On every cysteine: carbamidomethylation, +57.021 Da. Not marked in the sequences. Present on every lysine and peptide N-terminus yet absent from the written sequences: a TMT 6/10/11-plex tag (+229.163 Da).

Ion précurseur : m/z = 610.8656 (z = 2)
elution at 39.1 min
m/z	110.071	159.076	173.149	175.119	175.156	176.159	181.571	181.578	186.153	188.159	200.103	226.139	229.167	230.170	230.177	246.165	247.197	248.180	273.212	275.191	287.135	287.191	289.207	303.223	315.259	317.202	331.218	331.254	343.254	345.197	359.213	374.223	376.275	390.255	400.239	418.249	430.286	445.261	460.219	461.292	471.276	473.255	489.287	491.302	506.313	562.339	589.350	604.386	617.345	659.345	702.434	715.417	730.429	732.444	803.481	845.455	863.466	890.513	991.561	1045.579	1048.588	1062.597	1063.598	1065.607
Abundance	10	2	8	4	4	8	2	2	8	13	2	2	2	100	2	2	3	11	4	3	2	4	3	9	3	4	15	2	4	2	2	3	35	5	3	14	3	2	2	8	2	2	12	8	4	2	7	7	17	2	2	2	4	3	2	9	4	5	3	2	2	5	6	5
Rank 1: TSAQLDK (99%)
Bonds covered: 6 of 6; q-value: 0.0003; Protein: TBC1 domain family member 10A (Tbc1d10a, P58802); Protein positions: 438-444; Protein's organism: Mus musculus
Peak annotations:
m/z 230.170: cleaved tag
m/z 376.275: y(1)
m/z 617.345: b(4)
m/z 331.218: b(1)
m/z 418.249: b(2)
m/z 489.287: b(3)
m/z 845.455: b(6)
m/z 303.223: a(1)
m/z 491.302: y(2)
m/z 461.292: a(3)
m/z 604.386: y(3)
m/z 589.350: a(4)
m/z 390.255: a(2)
m/z 890.513: y(6)
m/z 730.429: b(5)
m/z 400.239: b(2)-18
m/z 732.444: y(4)
m/z 803.481: y(5)
m/z 702.434: a(5)
m/z 471.276: b(3)-18
m/z 715.417: y(4)-17
m/z 287.135: int(SAQ)

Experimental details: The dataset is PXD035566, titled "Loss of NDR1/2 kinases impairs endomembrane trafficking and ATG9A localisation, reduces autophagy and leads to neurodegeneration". Sample from Mus musculus. The sample: strain: C57BL/6J background; material: hippocampus; time: postnatal day 20; extract: total proteome (phospho-enrichment flow-through), high-pH reversed-phase fraction; tmt mix: 5 control and 5 Ndr1/2 double knockout hippocampi; fraction: high-pH fraction 4. The proteins underwent trypsin digestion. Recorded with HCD fragmentation (instrument: Orbitrap Eclipse).